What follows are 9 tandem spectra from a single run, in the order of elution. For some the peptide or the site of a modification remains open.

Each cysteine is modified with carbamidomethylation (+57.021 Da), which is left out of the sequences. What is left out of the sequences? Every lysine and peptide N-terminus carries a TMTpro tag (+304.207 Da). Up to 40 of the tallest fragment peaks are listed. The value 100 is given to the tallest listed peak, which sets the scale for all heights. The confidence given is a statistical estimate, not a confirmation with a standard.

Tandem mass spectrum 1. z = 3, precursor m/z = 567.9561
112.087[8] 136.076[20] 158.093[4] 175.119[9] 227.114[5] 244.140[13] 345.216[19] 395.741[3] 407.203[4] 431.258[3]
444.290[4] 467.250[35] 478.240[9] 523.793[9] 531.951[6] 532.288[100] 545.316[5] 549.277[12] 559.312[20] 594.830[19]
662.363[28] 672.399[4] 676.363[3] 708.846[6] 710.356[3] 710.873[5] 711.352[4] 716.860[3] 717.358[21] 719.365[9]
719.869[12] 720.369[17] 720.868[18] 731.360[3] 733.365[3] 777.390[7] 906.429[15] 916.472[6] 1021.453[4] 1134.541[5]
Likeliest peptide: EDLRDTFAAM(+15.99)GR
Conf.: very likely
Calculated monoisotopic mass: 1700.8477 Da; Error: -0.7 ppm; Organism: Homo sapiens; Residues the ladder does not order: E1-D2, R4-D5, T6-G11
Peak identities: 175.119 [y1], 549.277 [b2], 662.363 [b3], 467.250 [b5++], 158.093 [y1-NH3], 916.472 [b5-NH3], 112.087 [immonium R-NH3]

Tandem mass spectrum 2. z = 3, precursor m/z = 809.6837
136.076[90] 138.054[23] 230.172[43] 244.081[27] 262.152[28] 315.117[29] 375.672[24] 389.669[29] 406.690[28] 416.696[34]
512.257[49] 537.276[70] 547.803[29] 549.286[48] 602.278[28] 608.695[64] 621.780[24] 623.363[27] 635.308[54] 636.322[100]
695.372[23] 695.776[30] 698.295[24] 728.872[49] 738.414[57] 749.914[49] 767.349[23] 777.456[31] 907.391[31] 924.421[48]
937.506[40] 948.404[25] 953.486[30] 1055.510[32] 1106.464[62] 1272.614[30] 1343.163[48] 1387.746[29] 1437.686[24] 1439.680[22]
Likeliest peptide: EDSCQLGYSAGPCMGM(+15.99)TSR
Conf.: toss-up
Also possible: EDSCQLGYSAGPCM(+15.99)GMTSR (toss-up)
Organism: Homo sapiens
Peak identities, taking the likeliest candidate: 262.152 [y2], 698.295 [y6], 695.776 [y13++], 549.286 [b2], 636.322 [b3], 924.421 [b5], 948.404 [y9-CH4SO], 907.391 [b5-NH3], 136.076 [immonium Y]

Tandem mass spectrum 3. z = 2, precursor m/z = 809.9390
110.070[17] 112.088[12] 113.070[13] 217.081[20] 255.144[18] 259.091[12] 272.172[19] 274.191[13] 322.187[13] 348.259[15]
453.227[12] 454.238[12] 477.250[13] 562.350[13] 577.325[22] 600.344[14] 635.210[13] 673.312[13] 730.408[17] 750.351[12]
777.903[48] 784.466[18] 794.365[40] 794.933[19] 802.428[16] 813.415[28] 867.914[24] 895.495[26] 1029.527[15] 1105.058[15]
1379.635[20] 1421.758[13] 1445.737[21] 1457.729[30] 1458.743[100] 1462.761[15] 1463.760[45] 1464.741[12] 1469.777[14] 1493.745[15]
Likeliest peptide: GGASEEALSAVAPR
Conf.: very likely
Calculated monoisotopic mass: 1617.8647 Da; Error: -0.8 ppm; Organism: Homo sapiens; Residues the ladder does not order: G1-S4, A7-L8, S9-A12, P13-R14
Peak identities: 272.172 [y2], 600.344 [y6], 784.466 [y8], 577.325 [b4], 255.144 [y2-NH3], 895.495 [y9-H2O], 112.088 [immonium R-NH3]

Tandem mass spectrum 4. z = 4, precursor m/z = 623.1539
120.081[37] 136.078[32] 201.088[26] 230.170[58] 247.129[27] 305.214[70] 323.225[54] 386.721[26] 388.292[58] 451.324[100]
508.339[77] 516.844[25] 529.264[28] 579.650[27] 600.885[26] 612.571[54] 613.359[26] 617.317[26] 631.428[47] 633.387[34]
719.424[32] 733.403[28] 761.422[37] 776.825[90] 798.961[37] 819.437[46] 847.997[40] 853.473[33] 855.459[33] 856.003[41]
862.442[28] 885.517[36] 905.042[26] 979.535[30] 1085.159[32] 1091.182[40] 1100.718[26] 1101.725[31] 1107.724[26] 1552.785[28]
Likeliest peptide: TQVYKPPALKK
Conf.: very likely
Calculated monoisotopic mass: 2488.5887 Da; Error: -0.9 ppm; Organism: Homo sapiens; Residues the ladder does not order: T1-V3, Y4-K5, P6-K10
Peak identities: 451.324 [y1], 631.428 [y6++], 633.387 [b3], 136.078 [immonium Y], 305.214 [intact tag]

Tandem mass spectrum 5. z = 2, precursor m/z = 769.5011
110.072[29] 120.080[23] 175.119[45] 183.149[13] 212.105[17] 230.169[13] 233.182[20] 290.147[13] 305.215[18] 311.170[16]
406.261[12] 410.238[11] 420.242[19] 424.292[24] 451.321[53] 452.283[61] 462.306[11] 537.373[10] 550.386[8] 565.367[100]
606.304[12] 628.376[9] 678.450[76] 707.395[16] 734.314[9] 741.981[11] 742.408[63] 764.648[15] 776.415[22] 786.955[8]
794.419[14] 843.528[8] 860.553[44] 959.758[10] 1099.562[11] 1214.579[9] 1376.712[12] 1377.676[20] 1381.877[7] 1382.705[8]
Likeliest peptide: FIIPNVVK
Conf.: near certain
Calculated monoisotopic mass: 1536.9889 Da; Error: -0.8 ppm; Organism: Homo sapiens; Residues the ladder does not order: P4-V6
Peak identities: 451.321 [y1], 550.386 [y2], 860.553 [y5], 452.283 [b1], 565.367 [b2], 678.450 [b3], 843.528 [y5-NH3], 424.292 [a1], 537.373 [a2], 212.105 [PN internal], 311.170 [PNV internal], 410.238 [PNVV internal], 120.080 [immonium F], 305.215 [intact tag]

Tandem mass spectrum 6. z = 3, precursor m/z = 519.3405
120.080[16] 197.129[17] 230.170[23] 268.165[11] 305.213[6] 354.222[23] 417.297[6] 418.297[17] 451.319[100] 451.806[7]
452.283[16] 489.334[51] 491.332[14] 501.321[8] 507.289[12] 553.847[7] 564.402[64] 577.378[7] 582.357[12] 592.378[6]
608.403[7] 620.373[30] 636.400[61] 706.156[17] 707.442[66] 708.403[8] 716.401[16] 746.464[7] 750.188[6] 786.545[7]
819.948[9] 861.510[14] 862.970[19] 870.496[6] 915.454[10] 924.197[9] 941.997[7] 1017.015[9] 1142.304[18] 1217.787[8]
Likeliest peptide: IAFAITAIK
Conf.: near certain
Calculated monoisotopic mass: 1554.9994 Da; Error: +0.1 ppm; Organism: Homo sapiens; Residues the ladder does not order: I5-A7
Peak identities: 451.319 [y1], 564.402 [y2], 418.297 [b1], 489.334 [b2], 636.400 [b3], 707.442 [b4], 451.806 [y6-H2O++], 608.403 [a3], 120.080 [immonium F], 305.213 [intact tag]

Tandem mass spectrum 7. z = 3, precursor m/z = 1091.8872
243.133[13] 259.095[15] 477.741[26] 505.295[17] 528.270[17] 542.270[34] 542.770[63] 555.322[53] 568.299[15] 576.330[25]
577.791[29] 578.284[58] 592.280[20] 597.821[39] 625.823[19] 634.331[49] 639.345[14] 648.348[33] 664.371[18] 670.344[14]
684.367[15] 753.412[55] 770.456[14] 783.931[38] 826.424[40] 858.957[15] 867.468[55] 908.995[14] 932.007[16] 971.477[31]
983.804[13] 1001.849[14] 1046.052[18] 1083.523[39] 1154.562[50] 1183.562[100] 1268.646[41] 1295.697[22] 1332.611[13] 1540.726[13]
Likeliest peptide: RLDDYLNTPLLDEIDPDSAEEPPVSR
Conf.: very likely
Calculated monoisotopic mass: 3272.6373 Da; Error: +0.7 ppm; Organism: Homo sapiens; Residues the ladder does not order: R1-N7, P9-L10, L11-D12, I14-D15, P16-D17, S18-E20, P22-R26
Peak identities: 555.322 [y5], 684.367 [y6], 971.477 [y9], 1183.562 [y11], 592.280 [y11++], 1540.726 [y14], 597.821 [b7++], 1295.697 [b8], 648.348 [b8++], 753.412 [b10++], 867.468 [b12++], 932.007 [b13++], 1046.052 [b15++], 639.345 [b8-H2O++], 858.957 [b12-NH3++], 243.133 [EI internal], 568.299 [PLLDE internal]

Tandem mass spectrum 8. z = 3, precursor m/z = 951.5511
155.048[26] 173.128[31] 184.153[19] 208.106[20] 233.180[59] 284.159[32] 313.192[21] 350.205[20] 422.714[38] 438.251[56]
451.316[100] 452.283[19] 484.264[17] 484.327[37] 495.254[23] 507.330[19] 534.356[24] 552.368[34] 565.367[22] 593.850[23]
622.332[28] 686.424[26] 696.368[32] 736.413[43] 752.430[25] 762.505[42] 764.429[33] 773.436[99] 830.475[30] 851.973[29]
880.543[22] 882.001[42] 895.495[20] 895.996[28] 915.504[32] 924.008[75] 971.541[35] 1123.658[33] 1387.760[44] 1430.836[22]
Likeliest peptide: GAPRPPPSSPPLSIMGLMPLTK
Conf.: very likely
Calculated monoisotopic mass: 2851.6313 Da; Error: +0.1 ppm; Organism: Homo sapiens; Residues the ladder does not order: G1-R4, P7-S13, I14-M15, L17-M18, P19-L20
Peak identities: 451.316 [y1], 552.368 [y2], 762.505 [y4], 686.424 [b4], 880.543 [b6], 773.436 [b13++], 895.495 [b15++], 924.008 [b16++], 534.356 [y2-H2O], 764.429 [b13-H2O++], 915.504 [b16-NH3++], 971.541 [b17-H2O++], 895.996 [b15++ isotope]

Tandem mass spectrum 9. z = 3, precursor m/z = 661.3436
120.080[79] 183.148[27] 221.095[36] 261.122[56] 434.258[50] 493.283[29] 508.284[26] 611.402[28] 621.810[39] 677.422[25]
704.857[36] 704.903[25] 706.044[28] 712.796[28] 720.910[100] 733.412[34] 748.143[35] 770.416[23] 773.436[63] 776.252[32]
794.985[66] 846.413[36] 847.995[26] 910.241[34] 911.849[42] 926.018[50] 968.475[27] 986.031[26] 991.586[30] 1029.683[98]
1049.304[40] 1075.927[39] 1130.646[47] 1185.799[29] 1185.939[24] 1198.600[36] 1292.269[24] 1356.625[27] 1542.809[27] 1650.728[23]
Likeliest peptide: EPELLEPIPYEFMA
Conf.: toss-up
Peak identities: 221.095 [y2], 434.258 [b1], 773.436 [b4], 120.080 [immonium F]

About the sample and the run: In terms of species, the sample is from Homo sapiens. The sample: run type: fraction series; material: spinal cord tissue; extract: high-pH reversed-phase peptide fraction; fraction: 55. Proteolytic enzyme: trypsin. Run on Orbitrap Astral, fragmented with HCD.